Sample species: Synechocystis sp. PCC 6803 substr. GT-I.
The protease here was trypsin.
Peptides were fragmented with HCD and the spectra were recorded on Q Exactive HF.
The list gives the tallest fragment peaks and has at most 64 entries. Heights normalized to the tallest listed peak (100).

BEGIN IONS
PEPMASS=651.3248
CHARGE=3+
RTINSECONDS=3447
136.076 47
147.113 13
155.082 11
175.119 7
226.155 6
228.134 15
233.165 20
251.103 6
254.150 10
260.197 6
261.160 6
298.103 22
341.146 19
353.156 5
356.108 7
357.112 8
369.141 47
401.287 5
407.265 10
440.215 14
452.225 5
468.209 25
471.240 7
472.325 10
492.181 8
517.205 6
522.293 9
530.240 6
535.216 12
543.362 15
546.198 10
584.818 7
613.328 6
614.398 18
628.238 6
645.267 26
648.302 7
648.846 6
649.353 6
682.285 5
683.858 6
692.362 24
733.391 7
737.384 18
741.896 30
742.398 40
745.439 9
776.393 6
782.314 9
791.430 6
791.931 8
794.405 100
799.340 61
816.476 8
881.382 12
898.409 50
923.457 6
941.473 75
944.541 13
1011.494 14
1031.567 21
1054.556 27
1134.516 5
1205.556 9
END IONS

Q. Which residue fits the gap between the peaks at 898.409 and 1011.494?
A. Measured gap 113.085 versus residue mass 113.084: a match to leucine or isoleucine (L/I).

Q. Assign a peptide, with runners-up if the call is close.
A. VQGNMDPGVLFGSQDFIK
Estimated probability: 99%

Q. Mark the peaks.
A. {"y(7)+": 794.405, "y(8)+": 941.473, "b(8)+": 799.340, "b(9)+": 898.409, "y(9)+": 1054.556, "b(6)+": 645.267, "int. LF-CO": 233.165, "y(6)+": 737.384, "b(2)+": 228.134, "b(10)+": 1011.494, "y(1)+": 147.113, "b(9)-NH3+": 881.382, "int. PG": 155.082, "y(3)+": 407.265, "int. PGV": 254.150, "b(8)-NH3+": 782.314, "y(4)+": 522.293, "y(8)++": 471.240, "b(6)-NH3+": 628.238, "y(7)-H2O+": 776.393, "y(2)+": 260.197, "b(5)+": 530.240, "int. LF": 261.160, "y(8)-H2O+": 923.457}

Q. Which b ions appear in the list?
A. b2, b5, b6, b8, b9 and b10.

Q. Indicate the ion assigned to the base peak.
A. What appears at m/z 794.405 is y(7)+, namely the last 7 residues (GSQDFIK), charge 1+.

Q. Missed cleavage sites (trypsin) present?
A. No.

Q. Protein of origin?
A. Uroporphyrinogen decarboxylase (hemE, P54224), residues 287 to 304.